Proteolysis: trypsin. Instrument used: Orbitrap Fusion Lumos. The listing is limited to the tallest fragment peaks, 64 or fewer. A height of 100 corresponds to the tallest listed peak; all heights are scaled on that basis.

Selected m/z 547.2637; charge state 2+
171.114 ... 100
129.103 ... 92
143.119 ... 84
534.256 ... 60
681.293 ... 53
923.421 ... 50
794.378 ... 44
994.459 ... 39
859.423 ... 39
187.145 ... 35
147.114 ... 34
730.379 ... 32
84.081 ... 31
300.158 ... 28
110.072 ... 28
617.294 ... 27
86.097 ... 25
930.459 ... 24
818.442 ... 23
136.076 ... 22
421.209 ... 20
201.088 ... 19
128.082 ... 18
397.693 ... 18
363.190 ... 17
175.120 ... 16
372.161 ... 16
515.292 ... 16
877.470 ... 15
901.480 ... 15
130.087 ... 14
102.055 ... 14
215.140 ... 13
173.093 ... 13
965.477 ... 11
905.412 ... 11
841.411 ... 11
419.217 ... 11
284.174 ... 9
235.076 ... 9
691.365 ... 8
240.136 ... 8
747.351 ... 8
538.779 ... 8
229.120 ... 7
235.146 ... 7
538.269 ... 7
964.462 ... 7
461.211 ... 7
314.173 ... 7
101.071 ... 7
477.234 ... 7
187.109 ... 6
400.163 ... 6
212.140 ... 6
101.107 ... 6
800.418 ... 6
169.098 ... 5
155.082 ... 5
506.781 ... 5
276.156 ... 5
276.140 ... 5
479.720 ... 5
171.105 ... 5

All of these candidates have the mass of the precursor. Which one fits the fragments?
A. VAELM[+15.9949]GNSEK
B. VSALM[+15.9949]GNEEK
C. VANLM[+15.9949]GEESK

The answer is A, VAELM[+15.9949]GNSEK. b and y ions matched to peaks: 12 for A, 4 for B and 5 for C.

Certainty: 99%
Peak identities:
171.114	b(2)
129.103	y(1)-H2O
143.119	a(2)
534.256	y(5)
681.293	y(6)
923.421	y(8)
794.378	y(7)
994.459	y(9)
859.423	y(8)-CH4SO
147.114	y(1)
730.379	y(7)-CH4SO
84.081	immonium K-NH3
300.158	b(3)
617.294	y(6)-CH4SO
86.097	immonium L/I
930.459	y(9)-CH4SO
201.088	internal AE
397.693	y(7)++
363.190	y(3)
130.087	y(1)-NH3
102.055	immonium E
173.093	internal AE-CO
905.412	y(8)-H2O
461.211	internal AELM[+15.9949]
314.173	internal AEL
477.234	y(4)
101.107	immonium K
276.156	y(2)